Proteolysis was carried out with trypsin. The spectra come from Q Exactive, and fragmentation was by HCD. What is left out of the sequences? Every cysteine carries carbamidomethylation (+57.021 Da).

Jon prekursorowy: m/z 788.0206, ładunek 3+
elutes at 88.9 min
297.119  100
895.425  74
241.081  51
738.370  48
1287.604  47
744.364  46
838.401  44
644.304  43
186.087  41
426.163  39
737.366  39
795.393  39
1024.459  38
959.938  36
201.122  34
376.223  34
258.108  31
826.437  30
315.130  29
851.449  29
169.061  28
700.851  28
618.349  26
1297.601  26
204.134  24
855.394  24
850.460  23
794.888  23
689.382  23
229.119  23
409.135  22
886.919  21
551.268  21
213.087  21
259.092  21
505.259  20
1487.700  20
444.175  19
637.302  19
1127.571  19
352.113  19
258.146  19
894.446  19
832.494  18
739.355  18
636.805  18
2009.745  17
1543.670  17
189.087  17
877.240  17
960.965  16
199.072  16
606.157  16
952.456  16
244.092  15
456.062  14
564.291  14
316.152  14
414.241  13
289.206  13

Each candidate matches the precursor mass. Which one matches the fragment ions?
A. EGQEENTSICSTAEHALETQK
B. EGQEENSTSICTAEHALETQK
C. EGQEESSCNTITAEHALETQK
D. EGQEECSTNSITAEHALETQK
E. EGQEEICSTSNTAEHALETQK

B = EGQEENSTSICTAEHALETQK.

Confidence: 0.99
Annotated peaks:
297.119 → b3-H2O
895.425 → y16²⁺
241.081 → internal EE-H2O
1287.604 → y11
744.364 → y13²⁺
838.401 → y15²⁺
644.304 → y11²⁺
186.087 → internal GQ
426.163 → b4-H2O
795.393 → y14²⁺ isotope
1024.459 → y18²⁺
959.938 → y17²⁺
201.122 → internal SI
376.223 → y3
258.108 → internal QE
826.437 → y7
315.130 → b3
169.061 → b2-H2O
700.851 → y12²⁺
618.349 → y5
794.888 → y14²⁺
689.382 → y6
886.919 → y16-NH3²⁺
259.092 → internal EE
505.259 → y4
1487.700 → y13
444.175 → b4
1127.571 → y10
258.146 → y2-NH3
189.087 → internal ST
244.092 → internal EN
564.291 → y10²⁺